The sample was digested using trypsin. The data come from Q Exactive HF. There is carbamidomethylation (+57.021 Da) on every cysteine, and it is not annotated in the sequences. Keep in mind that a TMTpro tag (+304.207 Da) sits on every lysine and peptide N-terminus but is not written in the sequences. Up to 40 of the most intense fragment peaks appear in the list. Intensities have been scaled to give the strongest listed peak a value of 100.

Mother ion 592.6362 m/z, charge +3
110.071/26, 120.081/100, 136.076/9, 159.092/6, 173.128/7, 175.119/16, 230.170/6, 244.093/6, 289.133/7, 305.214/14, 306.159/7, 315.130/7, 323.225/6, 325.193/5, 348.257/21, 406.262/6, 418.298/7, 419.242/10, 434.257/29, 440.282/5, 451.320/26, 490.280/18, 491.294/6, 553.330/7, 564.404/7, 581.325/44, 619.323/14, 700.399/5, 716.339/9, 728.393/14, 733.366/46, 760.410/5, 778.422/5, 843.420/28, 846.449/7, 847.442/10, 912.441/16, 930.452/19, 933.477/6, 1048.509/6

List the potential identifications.
1. EFFDSLNEAIMR, probability 0.99

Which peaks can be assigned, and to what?
175.119 (y1) | 306.159 (y2) | 419.242 (y3) | 490.280 (y4) | 619.323 (y5) | 733.366 (y6) | 846.449 (y7) | 933.477 (y8) | 1048.509 (y9) | 434.257 (b1) | 581.325 (b2) | 728.393 (b3) | 843.420 (b4) | 930.452 (b5) | 289.133 (y2-NH3) | 716.339 (y6-NH3) | 912.441 (b5-H2O) | 406.262 (a1) | 553.330 (a2) | 700.399 (a3) | 244.093 (internal-NE) | 315.130 (internal-NEA) | 120.081 (imm. F) | 305.214 (whole tag)

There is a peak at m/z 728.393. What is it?
mz=728.393; ion=b3; description=the first 3 residues (EFF), charge 1+

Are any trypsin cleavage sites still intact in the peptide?
Zero.